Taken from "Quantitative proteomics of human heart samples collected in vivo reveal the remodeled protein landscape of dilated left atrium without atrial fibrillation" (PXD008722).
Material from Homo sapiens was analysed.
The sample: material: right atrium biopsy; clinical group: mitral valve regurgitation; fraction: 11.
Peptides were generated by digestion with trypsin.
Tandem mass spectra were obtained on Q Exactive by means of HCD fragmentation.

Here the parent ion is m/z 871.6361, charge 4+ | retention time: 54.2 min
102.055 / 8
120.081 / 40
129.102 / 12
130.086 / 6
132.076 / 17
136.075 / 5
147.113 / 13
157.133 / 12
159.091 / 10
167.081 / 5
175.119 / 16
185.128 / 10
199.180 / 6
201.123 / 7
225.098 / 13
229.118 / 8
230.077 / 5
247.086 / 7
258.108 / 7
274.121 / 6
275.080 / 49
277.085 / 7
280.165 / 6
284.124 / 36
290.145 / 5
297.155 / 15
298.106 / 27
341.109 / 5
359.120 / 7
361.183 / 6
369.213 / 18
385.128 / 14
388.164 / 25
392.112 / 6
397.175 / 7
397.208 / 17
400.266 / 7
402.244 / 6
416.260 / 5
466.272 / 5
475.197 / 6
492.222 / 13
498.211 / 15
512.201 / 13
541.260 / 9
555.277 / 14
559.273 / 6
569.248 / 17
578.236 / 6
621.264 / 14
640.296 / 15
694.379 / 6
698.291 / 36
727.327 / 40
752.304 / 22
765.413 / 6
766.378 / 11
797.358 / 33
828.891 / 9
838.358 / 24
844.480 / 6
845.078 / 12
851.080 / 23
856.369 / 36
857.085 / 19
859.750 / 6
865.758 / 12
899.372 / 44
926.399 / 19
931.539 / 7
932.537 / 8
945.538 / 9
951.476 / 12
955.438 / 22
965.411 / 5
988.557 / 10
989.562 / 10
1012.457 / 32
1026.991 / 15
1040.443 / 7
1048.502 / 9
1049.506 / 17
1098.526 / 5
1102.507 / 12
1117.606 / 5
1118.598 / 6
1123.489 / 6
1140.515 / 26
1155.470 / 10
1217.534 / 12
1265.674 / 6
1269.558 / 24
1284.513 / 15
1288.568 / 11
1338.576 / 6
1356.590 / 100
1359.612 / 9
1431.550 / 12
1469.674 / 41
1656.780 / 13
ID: SHC(cam)IAEVENDEM(ox)PADLPSLAADFVESKDVC(triox)K - high, 90%
Mods: carbamidomethylation on C3, oxidation on M12 and trioxidation on C30; Monoisotopic mass: 3482.5164 Da; From protein: Albumin (ALB, P02768); Taxon: Homo sapiens; Order not shown by the fragments: S1-H2, P13-L16, P17-L19
Matched peaks:
immonium E	102.06
immonium F	120.08
y1-H2O	129.10
y1-NH3	130.09
y1	147.11
b2	225.10
internal AAD	258.11
internal PAD	284.12
y2	298.11
internal END-H2O	341.11
internal END	359.12
internal PSLA	369.21
b3	385.13
internal DEM(ox)	392.11
y3	397.18
internal PADL	397.21
b4	498.21
y4	512.20
internal PSLAAD	555.28
b5	569.25
b10^2	578.24
y5	640.30
b6	698.29
y6	727.33
b7	797.36
y15^2	828.89
y7-H2O	838.36
y7	856.37
b8	926.40
y8	955.44
y19^2	1026.99
b9	1040.44
y9	1102.51
b10	1155.47
y10	1217.53
b11	1284.51
y11	1288.57
y12	1359.61
b12	1431.55
y15	1656.78